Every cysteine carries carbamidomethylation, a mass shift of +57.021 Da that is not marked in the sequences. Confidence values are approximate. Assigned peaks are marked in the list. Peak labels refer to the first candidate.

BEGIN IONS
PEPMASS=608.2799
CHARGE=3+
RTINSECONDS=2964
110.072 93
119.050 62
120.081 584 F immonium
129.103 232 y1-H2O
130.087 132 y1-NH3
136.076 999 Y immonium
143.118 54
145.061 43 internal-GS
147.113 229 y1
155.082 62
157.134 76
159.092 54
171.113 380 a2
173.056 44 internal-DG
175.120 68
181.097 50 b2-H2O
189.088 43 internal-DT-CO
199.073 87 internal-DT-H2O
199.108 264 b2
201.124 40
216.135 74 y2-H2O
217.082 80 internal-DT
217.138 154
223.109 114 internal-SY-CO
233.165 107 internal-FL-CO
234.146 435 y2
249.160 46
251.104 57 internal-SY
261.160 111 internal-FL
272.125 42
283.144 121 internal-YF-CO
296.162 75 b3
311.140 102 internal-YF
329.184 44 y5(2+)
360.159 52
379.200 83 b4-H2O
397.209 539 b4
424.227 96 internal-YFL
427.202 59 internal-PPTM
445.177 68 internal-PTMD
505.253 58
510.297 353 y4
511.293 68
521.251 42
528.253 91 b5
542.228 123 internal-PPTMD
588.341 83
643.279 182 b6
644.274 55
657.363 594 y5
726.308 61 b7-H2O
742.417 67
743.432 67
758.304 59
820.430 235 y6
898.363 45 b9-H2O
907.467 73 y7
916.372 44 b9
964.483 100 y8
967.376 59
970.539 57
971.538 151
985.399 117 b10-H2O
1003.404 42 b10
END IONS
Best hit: TPPTMDTDGSYFLYSK (prob. 0.99)
PTMs: none
Chemical formula: C82H119N17O28S
Error: +2.6 ppm
Intensity explained: 82%
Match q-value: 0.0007
Observed mass: 1821.818 Da
Specificity: one end was not made by the enzyme

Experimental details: Sample from Homo sapiens. The proteins were cleaved with trypsin. The instrument was Q Exactive, and the fragmentation method was HCD.